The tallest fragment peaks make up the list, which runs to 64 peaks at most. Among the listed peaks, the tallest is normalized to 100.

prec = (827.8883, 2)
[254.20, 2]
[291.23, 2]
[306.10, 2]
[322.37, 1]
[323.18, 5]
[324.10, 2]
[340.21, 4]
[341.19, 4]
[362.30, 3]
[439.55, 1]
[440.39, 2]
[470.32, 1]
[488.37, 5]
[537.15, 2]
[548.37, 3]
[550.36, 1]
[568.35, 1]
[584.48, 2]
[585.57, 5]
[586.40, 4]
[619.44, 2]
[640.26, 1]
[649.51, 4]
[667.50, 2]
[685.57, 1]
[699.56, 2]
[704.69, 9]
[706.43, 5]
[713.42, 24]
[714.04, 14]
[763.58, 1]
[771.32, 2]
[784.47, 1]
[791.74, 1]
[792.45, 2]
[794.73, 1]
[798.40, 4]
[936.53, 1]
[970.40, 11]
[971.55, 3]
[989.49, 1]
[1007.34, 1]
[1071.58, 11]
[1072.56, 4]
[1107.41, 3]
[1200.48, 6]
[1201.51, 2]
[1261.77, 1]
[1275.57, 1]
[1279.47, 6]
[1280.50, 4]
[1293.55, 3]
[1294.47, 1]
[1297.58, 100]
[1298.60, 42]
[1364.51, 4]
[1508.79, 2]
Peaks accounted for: 362.30 y4 | 548.37 y5 | 619.44 y6 | 706.43 y7 | 970.40 y9 | 1071.58 y10 | 1200.48 y11 | 1297.58 y12 | 649.51 y12++ | 713.42 y13++ | 1107.41 b10 | 1293.55 b11 | 1364.51 b12 | 1508.79 b14 | 1279.47 y12-H2O | 340.21 b3-H2O | 704.69 y13-H2O++ or y13-NH3++ | 971.55 y9 iso1 | 1072.56 y10 iso1 | 1201.51 y11 iso1 | 1294.47 b11 iso1 | 1298.60 y12 iso1
Likeliest peptide: NDKPETYTSAWAGSK
Reliability: 99%
Chemical formula: C72H107N19O26 | Theoretical neutral mass: 1653.7635 Da | Explained intensity: 75% | Cleavages seen: 11 of 14 | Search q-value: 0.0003 | Protein: Uncharacterized membrane protein YvbJ (yvbJ, O32247) | Taxon: Bacillus subtilis | Precursor neutral mass: 1653.762 Da | Order not shown by the fragments: N1-D2, Y7-T8, G13-S14

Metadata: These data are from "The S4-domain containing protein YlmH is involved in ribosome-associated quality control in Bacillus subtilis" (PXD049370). Source species: Bacillus subtilis subsp. subtilis str. 168. The sample: strain: 168; material: cells; medium: LB; extract: anti-FLAG affinity pull-down, in-gel tryptic digest. Proteolysis was carried out with trypsin. The spectra were recorded on Q Exactive Plus. MS2 resolution: low (0.5 m/z tolerance).